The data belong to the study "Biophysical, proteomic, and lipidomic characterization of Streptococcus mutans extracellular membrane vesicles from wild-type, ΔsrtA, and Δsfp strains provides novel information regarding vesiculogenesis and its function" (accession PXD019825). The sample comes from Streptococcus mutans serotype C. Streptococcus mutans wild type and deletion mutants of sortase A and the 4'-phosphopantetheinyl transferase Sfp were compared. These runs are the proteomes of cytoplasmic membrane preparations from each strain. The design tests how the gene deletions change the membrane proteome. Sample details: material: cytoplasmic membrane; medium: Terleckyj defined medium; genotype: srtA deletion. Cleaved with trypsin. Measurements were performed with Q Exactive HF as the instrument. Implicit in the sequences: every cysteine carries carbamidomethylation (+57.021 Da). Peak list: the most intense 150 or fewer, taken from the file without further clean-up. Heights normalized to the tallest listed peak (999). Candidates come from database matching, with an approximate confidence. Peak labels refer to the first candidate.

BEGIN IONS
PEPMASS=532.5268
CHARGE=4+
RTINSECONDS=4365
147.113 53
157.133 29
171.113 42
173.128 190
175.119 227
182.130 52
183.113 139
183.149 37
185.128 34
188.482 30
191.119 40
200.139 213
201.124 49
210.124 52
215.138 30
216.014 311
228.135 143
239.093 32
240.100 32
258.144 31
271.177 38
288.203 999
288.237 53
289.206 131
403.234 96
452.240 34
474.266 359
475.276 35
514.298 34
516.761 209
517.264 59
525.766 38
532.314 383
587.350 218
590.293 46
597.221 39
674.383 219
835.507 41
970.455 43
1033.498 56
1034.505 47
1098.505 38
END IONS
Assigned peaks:
* 288.203 = y2
* 474.266 = y4
* 175.119 = y1
* 674.383 = y6
* 587.350 = y5
* 200.139 = a2
* 516.761 = b9-H2O 2+
* 173.128 = internal SI-CO
* 228.135 = b2
* 183.113 = internal SI-H2O
* 289.206 = y2 iso1
* 403.234 = y3
* 517.264 = b9-H2O 2+ iso1
* 1033.498 = b9-NH3
* 210.124 = b2-H2O
* 201.124 = internal SI
* 1034.505 = b9-NH3 iso1
* 590.293 = b10-H2O 2+
* 525.766 = b9 2+
* 271.177 = y2-NH3
* 185.128 = internal IA
* 452.240 = b8-H2O 2+
* 215.138 = internal LT
* 157.133 = internal IA-CO
Peptide candidates:
  QVILTDHNEFQQSIADIR	highly likely
Calculated monoisotopic mass: 2126.0756 Da | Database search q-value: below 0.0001 | From protein: Probable manganese-dependent inorganic pyrophosphatase (ppaC, O68579) | Measured neutral mass: 2126.078 Da | Residues the ladder does not order: Q1-V2, I3-E9, F10-Q12